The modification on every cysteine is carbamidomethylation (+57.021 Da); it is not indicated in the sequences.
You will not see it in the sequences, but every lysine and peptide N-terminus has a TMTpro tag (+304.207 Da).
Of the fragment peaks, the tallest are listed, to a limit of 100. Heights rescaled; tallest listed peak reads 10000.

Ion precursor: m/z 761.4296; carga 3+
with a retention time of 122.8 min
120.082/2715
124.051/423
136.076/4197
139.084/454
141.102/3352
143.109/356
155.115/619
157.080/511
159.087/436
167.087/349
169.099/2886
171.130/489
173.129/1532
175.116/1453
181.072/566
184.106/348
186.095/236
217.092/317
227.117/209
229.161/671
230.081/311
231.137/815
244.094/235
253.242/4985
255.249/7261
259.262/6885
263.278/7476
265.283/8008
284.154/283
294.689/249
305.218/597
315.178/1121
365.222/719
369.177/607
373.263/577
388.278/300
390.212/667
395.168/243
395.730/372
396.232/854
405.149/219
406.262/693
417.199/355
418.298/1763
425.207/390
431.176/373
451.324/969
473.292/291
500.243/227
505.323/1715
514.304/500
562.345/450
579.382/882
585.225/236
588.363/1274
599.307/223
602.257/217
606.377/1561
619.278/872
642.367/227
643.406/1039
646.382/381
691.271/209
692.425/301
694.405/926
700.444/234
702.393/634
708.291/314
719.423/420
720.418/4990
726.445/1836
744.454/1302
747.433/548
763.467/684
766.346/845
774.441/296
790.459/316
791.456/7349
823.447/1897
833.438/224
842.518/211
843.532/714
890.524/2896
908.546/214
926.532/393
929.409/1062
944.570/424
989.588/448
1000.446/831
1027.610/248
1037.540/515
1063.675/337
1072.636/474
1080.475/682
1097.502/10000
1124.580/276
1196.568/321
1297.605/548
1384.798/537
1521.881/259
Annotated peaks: y1+ 451.324; y2+ 579.382; y3+ 694.405; y4+ 823.447; y6+ 1037.540; y7+ 1124.580; b1+ 418.298; b3+ 643.406; b4+ 744.454; b5+ 843.532; b6+ 944.570; y2-NH3+ 562.345; b4-H2O+ 726.445; b7-H2O+ 1027.610
Potential peptides:
- LPQTVTTLSDVEDQK: high
Mods: only the fixed ones
Calculated monoisotopic mass: 2281.2662 Da
Mass error: +0.3 ppm
Bond coverage: 11 of 14
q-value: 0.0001
Residues whose order the peaks leave open: P2-Q3, T7-L8, D10-V11

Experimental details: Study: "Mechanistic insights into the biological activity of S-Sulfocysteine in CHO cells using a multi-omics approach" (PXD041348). Material from Cricetulus griseus was analysed. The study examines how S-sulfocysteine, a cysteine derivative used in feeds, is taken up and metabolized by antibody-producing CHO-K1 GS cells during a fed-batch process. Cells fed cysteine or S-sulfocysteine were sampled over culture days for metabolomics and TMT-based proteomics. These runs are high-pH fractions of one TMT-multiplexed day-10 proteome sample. Sample details: run type: fraction series; strain: CHO-K1 GS; material: cells; extract: tryptic peptides, high pH reversed-phase fraction; fraction: fraction 3. Digested with trypsin. Data acquired on timsTOF Pro.